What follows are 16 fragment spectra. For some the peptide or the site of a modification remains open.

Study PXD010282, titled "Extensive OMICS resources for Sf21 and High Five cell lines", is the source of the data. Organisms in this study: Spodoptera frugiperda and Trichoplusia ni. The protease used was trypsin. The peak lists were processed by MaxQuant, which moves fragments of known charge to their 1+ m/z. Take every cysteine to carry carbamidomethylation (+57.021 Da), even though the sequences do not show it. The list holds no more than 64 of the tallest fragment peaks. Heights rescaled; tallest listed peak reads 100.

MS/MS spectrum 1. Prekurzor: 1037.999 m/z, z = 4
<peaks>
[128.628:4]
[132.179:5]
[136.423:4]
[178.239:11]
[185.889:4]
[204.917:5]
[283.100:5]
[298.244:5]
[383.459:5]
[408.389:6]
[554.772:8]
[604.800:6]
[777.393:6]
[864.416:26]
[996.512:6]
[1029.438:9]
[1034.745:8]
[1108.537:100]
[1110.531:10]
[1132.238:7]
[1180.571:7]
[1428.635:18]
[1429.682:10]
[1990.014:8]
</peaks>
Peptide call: VPSQVVEEQTESDIIFTAETHNM[Oxidation]PTAVAPFSGATTGTGGR
Estimated confidence: toss-up
Runners-up: -
Interpreted peaks: y12²⁺ = 554.772, y9 = 777.393, y10 = 864.416, b9 = 996.512, y12 = 1108.537, b13 = 1428.635

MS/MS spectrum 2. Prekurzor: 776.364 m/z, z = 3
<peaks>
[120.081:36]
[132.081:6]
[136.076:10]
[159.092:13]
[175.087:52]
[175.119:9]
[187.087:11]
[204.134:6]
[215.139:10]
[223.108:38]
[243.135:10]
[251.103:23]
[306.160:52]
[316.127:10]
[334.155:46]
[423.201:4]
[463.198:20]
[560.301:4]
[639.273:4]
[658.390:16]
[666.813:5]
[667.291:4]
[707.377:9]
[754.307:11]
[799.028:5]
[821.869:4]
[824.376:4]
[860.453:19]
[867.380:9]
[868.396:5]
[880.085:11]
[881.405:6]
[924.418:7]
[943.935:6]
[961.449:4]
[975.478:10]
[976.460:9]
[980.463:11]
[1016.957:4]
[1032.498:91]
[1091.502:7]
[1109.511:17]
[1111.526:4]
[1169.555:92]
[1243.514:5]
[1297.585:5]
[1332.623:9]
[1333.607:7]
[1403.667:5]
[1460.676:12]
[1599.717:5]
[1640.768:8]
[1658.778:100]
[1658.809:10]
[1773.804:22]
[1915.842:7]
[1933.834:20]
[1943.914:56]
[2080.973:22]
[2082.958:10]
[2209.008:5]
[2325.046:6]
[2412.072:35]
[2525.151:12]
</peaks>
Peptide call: no peptide assigned

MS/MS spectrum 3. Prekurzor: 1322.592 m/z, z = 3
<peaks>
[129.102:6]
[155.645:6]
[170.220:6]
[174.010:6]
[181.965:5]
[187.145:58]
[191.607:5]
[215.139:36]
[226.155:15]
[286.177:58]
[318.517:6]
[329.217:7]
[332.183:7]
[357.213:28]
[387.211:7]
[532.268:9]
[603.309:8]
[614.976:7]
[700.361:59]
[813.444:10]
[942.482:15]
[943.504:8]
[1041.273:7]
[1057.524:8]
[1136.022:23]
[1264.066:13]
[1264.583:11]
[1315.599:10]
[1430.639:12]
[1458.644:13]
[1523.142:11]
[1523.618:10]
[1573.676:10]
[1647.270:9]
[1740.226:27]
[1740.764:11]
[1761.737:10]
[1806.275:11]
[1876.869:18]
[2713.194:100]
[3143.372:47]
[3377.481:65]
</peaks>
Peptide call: TLAAMTSFVESDGEGAEPKPSVSEDDEEDELPARDEL
Estimated confidence: very likely
Runners-up: -
Calculated mass: 3964.7532 Da
Interpreted peaks: a2 = 187.145, b2 = 215.139, int PK = 226.155, b3 = 286.177, a4 = 329.217, b4 = 357.213, y4 = 532.268, y5 = 603.309, y6 = 700.361, y7 = 813.444, y8 = 942.482, y9 = 1057.524, y23²⁺ = 1264.066, y11 = 1315.599, y12 = 1430.639, y15 = 1761.737, y25 = 2713.194, y29 = 3143.372, y31 = 3377.481

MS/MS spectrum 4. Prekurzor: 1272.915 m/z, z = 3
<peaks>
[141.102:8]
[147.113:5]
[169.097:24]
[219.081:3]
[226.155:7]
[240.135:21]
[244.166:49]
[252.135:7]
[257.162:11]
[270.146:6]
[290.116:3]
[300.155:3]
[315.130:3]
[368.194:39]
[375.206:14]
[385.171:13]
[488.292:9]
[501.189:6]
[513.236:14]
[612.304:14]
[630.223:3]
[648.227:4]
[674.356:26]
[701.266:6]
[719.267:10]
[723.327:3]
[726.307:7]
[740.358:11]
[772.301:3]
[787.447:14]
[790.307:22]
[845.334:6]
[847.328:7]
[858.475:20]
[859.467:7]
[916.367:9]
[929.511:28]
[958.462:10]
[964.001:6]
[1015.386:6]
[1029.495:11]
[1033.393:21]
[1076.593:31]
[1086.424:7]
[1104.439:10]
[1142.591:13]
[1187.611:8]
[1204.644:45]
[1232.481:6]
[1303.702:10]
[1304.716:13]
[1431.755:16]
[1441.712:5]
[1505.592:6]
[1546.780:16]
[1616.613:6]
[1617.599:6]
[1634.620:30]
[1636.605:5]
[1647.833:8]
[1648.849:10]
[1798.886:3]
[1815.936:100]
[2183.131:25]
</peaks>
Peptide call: AM[Oxidation]AGGDEAAGGEAGADSAEPAAQPATDQVQFAALGELMPK
Estimated confidence: near certain
Runners-up: -
Calculated mass: 3815.7254 Da
Interpreted peaks: int PA-CO = 141.102, y1 = 147.113, int PA = 169.097, b2 = 219.081, y2-H2O = 226.155, int PAA = 240.135, y2 = 244.166, int PAT-H2O = 252.135, int PAT = 270.146, b3 = 290.116, int LGE = 300.155, int AGGE = 315.130, int PAAQ = 368.194, y3 = 375.206, int SAEP = 385.171, y4 = 488.292, int PATDQV = 612.304, b7-H2O = 630.223, b7 = 648.227, y6 = 674.356, b8-H2O = 701.266, b8 = 719.267, b9-CH4SO = 726.307, b9-H2O = 772.301, y7 = 787.447, b9 = 790.307, b10 = 847.328, y8 = 858.475, y9 = 929.511, y18-NH3²⁺ = 964.001, b12-H2O = 1015.386, b12 = 1033.393, y10 = 1076.593, b13-H2O = 1086.424, b13 = 1104.439, y11-NH3 = 1187.611, y11 = 1204.644, b15 = 1232.481, y12 = 1303.702, y12+i = 1304.716, y13 = 1431.755, b18 = 1505.592, y14 = 1546.780, b19-H2O = 1616.613, b19 = 1634.620, y15 = 1647.833, y15+i = 1648.849, y17-NH3 = 1798.886, y17 = 1815.936, y21 = 2183.131

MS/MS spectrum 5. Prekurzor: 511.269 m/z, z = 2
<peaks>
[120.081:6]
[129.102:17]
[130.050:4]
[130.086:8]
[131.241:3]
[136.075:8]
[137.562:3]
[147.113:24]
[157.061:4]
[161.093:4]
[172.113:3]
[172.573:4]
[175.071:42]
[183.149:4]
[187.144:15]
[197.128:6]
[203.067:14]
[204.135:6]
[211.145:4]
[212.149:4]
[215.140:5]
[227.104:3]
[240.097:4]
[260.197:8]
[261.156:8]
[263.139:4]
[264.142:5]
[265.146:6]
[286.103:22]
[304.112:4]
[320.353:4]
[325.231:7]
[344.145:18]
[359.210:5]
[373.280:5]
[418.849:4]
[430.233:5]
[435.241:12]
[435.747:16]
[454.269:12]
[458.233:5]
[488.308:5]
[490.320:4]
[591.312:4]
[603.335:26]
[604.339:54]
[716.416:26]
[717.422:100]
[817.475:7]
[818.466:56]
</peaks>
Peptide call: no confident match

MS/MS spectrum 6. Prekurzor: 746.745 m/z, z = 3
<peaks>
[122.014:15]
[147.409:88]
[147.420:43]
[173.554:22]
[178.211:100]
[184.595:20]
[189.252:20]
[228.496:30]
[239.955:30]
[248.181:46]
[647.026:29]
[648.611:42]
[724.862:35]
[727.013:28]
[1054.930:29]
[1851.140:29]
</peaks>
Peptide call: none found

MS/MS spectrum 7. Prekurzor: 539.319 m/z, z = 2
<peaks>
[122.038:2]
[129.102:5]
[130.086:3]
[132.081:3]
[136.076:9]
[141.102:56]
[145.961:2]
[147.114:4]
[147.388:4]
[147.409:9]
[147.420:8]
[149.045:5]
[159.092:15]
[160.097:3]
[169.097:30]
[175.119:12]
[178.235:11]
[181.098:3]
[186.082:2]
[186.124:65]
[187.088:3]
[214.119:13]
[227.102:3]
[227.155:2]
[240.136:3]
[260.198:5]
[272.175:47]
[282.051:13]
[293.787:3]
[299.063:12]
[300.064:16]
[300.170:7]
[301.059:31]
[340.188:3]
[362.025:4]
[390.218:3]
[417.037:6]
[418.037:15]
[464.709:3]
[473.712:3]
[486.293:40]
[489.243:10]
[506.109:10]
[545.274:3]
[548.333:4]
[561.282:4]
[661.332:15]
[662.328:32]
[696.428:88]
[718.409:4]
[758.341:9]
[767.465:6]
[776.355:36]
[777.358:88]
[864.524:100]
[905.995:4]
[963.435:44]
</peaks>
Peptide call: NVPAPIPEIK
Estimated confidence: very likely
Runners-up: -
Calculated mass: 1076.6230 Da
Interpreted peaks: y1-H2O = 129.102, y1-NH3 = 130.086, y1 = 147.114, a2 = 186.124, b2 = 214.119, y2 = 260.198, int IPE = 340.188, y4 = 486.293, y6 = 696.428, y7 = 767.465, y8 = 864.524

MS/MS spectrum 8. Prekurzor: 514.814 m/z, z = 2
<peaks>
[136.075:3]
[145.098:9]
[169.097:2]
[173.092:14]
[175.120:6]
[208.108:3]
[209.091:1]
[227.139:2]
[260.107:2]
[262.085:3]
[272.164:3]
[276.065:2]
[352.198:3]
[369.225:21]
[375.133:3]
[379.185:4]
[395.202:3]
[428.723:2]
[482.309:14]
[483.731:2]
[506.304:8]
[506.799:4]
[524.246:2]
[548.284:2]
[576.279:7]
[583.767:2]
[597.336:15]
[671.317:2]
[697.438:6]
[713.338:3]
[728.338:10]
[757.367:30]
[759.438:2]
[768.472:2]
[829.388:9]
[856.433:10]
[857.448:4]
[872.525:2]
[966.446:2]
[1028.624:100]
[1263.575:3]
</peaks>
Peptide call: RIIEQLTR
Estimated confidence: toss-up
Runners-up: -
Interpreted peaks: y1 = 175.120, prec-NH3²⁺ = 506.304, y6 = 759.438, y7 = 872.525, prec = 1028.624

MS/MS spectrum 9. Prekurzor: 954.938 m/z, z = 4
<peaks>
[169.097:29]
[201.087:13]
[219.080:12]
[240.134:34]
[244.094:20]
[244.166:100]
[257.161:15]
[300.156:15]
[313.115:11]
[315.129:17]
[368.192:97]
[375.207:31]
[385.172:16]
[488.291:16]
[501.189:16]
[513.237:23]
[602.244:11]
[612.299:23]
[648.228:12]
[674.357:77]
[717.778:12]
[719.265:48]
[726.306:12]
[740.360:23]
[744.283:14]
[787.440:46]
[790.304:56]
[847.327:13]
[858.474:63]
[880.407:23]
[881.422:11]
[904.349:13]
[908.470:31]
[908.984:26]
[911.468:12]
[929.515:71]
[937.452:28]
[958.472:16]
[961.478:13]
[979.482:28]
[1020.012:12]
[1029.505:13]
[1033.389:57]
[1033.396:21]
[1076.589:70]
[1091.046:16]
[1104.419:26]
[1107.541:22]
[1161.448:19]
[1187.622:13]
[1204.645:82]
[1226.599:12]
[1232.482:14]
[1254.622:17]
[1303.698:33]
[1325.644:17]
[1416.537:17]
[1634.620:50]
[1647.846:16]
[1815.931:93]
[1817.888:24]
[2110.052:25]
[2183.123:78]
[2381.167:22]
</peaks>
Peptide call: AM[Oxidation]AGGDEAAGGEAGADSAEPAAQPATDQVQFAALGELMPK
Estimated confidence: near certain
Runners-up: -
Calculated mass: 3815.7254 Da
Interpreted peaks: int PA = 169.097, int EA = 201.087, b2 = 219.080, int PAA = 240.134, int DQ = 244.094, y2 = 244.166, int LGE = 300.156, int AGGE = 315.129, int PAAQ = 368.192, y3 = 375.207, int SAEP = 385.172, y4 = 488.291, int PATDQV = 612.299, b7 = 648.228, y6 = 674.357, b8 = 719.265, b9-CH4SO = 726.306, y7 = 787.440, b9 = 790.304, b10 = 847.327, y8 = 858.474, b11 = 904.349, y17²⁺ = 908.470, y9 = 929.515, b12 = 1033.389, y10 = 1076.589, b13 = 1104.419, b14 = 1161.448, y11-NH3 = 1187.622, y11 = 1204.645, b15 = 1232.482, y12 = 1303.698, b17-H2O = 1416.537, b19 = 1634.620, y15 = 1647.846, y17 = 1815.931, y21 = 2183.123

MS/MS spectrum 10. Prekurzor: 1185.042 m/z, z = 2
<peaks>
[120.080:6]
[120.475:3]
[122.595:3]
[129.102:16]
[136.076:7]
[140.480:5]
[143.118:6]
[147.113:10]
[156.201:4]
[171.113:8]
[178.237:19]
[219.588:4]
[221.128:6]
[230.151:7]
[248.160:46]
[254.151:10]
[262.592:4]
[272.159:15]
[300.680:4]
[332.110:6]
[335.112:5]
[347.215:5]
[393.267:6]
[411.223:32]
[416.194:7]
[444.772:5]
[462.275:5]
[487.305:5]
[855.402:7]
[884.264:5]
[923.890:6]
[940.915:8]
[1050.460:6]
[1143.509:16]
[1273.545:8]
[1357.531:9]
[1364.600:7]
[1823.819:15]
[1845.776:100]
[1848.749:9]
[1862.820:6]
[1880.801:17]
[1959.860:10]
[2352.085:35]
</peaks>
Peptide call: unidentified

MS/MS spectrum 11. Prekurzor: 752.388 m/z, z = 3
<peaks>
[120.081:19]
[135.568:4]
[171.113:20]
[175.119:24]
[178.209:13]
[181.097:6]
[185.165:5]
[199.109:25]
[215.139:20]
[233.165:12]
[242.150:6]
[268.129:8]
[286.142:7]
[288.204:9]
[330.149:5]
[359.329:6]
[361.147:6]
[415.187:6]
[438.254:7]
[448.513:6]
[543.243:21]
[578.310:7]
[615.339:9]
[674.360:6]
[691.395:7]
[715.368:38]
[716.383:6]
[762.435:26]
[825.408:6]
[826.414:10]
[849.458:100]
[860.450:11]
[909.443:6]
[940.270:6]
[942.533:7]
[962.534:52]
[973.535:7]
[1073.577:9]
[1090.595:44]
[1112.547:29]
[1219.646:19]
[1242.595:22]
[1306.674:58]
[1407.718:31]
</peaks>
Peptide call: unidentified

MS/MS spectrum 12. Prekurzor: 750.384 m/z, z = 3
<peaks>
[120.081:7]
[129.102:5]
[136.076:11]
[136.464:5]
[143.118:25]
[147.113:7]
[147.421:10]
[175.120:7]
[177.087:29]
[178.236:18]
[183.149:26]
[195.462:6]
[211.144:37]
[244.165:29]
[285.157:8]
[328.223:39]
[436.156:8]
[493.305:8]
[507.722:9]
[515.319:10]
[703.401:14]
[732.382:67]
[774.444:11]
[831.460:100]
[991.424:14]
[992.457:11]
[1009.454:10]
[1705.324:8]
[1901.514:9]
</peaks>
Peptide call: no reliable match

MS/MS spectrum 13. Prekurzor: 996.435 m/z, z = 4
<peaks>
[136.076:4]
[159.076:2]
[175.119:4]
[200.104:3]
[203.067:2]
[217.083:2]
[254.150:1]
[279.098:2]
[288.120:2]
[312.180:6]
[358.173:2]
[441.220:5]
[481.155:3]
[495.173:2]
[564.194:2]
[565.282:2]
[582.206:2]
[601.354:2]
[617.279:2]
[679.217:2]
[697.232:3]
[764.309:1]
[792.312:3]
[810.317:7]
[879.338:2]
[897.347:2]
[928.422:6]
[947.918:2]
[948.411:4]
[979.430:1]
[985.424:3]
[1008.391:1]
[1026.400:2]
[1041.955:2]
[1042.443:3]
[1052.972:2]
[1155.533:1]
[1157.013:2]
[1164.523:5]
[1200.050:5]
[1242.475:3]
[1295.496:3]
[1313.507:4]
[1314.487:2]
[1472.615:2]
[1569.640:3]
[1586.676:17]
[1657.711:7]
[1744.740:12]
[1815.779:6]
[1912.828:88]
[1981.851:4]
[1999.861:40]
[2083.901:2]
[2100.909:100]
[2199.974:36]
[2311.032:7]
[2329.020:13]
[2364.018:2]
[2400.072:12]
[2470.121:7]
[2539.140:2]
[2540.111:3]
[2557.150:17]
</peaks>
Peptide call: SDYDTDLSESEAISAAQVTSPASAPSETEDESRDEHR
Estimated confidence: near certain
Runners-up: -
Calculated mass: 3981.7108 Da
Interpreted peaks: imm. Y = 136.076, int SA = 159.076, y1 = 175.119, int AQ = 200.104, b2 = 203.067, int DT = 217.083, int DY = 279.098, int SEA = 288.120, y2 = 312.180, int SAAQ = 358.173, y3 = 441.220, b4 = 481.155, int DYDT = 495.173, b5-H2O = 564.194, b5 = 582.206, b6-H2O = 679.217, b6 = 697.232, b7-H2O = 792.312, b7 = 810.317, b8-H2O = 879.338, b8 = 897.347, y7 = 928.422, y17-H2O²⁺ = 947.918, y17-NH3²⁺ = 948.411, b9-H2O = 1008.391, b9 = 1026.400, y19-H2O²⁺ = 1041.955, y19-NH3²⁺ = 1042.443, y21²⁺ = 1164.523, y22²⁺ = 1200.050, b11 = 1242.475, b12-H2O = 1295.496, b12 = 1313.507, y13-NH3 = 1569.640, y13 = 1586.676, y14 = 1657.711, y15 = 1744.740, y16 = 1815.779, y17 = 1912.828, y18-H2O = 1981.851, y18 = 1999.861, y19-NH3 = 2083.901, y19 = 2100.909, y20 = 2199.974, y21-NH3 = 2311.032, y23 = 2470.121, y24-H2O = 2539.140, y24-NH3 = 2540.111, y24 = 2557.150

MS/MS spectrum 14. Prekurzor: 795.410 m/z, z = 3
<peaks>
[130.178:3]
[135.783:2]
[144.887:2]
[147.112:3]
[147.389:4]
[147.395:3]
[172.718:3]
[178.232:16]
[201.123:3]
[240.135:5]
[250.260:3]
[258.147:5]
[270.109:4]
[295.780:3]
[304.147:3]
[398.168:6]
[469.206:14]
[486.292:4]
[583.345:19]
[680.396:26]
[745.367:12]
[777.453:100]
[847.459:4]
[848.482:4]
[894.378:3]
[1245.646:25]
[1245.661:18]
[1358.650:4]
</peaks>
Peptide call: unassigned

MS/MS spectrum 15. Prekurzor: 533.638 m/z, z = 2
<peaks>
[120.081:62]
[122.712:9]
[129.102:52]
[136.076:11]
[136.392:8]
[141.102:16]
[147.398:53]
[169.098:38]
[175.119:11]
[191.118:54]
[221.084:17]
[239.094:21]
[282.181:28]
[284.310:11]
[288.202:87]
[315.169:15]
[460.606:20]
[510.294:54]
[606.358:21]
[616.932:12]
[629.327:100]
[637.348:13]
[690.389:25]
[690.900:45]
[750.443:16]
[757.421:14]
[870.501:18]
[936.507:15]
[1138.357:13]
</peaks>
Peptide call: unidentified

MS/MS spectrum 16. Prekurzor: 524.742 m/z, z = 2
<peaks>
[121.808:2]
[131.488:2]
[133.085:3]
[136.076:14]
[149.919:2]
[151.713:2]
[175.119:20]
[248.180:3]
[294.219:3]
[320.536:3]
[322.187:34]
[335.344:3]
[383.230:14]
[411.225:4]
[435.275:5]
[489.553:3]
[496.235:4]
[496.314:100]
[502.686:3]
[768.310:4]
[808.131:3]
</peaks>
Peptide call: not identified